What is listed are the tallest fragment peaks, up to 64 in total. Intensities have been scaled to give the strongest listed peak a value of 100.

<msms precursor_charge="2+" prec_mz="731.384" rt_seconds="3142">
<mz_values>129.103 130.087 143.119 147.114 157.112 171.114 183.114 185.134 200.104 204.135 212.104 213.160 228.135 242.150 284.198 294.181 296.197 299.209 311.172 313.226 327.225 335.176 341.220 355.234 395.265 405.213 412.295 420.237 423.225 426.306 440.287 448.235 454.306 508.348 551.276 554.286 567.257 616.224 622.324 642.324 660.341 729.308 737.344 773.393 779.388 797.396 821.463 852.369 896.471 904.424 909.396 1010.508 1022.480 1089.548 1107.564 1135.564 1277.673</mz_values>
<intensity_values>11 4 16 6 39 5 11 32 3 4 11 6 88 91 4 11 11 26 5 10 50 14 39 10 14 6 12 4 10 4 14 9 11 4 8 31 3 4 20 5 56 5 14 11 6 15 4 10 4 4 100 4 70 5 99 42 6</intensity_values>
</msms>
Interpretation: VGAVLLGDDAQEFK
Probability correct: 0.99
Close rivals: -
Calculated monoisotopic mass: 1460.7511 Da
Bonds covered: 10 of 13
Protein's organism: Brucella abortus
Neutral mass: 1460.753 Da
Stretches of unproven order: V1-A3, A10-Q11
Matched peaks: y1 147.114; y2 294.181; y3 423.225; y5 622.324; y6 737.344; y7 852.369; y8 909.396; y9 1022.480; y10 1135.564; b3 228.135; b5 440.287; y1-NH3 130.087; y3-H2O 405.213; a2 129.103; a5 412.295; AVL internal 284.198; GAVL internal 341.220
Probably mixed in: IAGLPNVHPLDMGK, charge 2, m/z 731.40; its peaks: y2 204.135; b3 242.150; y3 335.176; b4 355.234; y6 660.341; y7 797.396; y8 896.471; y9 1010.508; y10 1107.564; y12 1277.673

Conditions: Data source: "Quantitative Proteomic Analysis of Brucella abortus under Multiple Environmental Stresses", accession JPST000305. Derived from Brucella abortus. Experimental condition: strain: 104-M; material: cells. The protease used was trypsin. Mass spectrometer used: Q Exactive.